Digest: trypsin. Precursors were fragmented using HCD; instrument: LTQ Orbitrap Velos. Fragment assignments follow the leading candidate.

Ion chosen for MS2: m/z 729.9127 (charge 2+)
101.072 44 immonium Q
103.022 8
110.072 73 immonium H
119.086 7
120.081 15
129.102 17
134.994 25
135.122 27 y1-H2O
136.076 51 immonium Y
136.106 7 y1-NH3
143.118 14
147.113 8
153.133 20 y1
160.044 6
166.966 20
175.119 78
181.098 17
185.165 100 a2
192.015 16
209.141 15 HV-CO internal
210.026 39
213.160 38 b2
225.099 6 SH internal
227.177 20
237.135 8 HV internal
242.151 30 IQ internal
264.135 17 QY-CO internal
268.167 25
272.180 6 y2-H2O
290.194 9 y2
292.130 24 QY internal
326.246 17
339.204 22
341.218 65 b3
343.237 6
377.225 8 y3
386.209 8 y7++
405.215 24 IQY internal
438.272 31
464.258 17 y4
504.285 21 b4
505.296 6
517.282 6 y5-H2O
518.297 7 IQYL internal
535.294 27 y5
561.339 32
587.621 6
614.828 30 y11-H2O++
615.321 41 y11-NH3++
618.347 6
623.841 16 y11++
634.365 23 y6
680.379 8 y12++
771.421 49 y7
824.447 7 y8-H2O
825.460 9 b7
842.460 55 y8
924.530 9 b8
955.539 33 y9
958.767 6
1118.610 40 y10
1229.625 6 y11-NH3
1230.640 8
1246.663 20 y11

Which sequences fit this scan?
VIQYLAHVASSHK[+6.0201]
Probability: 99%

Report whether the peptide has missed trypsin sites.
None were missed.

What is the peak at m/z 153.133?
The identity of the m/z 153.133 peak is y1: the last residue (K), charge 1+.

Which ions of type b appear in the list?
b2, b3, b4, b7 and b8.

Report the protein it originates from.
Myosin-10 (Myh10, Q61879), residues 191 to 203 (other genes whose proteins hold it: 1).